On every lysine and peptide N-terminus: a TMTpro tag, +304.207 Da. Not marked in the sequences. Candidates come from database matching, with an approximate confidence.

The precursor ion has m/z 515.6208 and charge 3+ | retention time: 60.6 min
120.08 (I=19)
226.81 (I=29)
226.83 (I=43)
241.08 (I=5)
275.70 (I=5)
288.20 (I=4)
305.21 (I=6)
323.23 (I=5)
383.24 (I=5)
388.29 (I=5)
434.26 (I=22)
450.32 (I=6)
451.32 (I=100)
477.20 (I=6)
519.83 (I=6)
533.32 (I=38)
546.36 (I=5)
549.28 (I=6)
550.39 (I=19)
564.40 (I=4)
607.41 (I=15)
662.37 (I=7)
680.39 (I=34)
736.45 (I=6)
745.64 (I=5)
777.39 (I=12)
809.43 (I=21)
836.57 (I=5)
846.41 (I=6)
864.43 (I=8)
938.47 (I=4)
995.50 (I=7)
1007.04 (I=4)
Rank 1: EDIDSMVK
ID confidence: 0.99
Mass error: -0.5 ppm
Explained intensity: 41%
Bond coverage: 7 of 7
Protein: Cysteine desulfurase (csdB, Q6MRA3)
Observed mass: 1543.841 Da
Residues the ladder does not order: none
Peaks accounted for: 451.32 -> y1, 434.26 -> b1, 550.39 -> y2, 777.39 -> b4, 864.43 -> b5, 662.37 -> b3, 305.21 -> intact tag, 549.28 -> b2, 846.41 -> b5-18, 275.70 -> y2(2+)

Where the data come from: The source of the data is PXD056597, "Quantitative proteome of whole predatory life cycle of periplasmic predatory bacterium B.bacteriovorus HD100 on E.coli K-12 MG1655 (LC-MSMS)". The sample is from Bdellovibrio bacteriovorus HD100. Sample conditions: strain: HD100 and K-12 MG1655; material: cell pellet; genotype: wild type; medium: Ca/HEPES buffer. The peptides result from digestion with trypsin. Recorded on Orbitrap Fusion Lumos.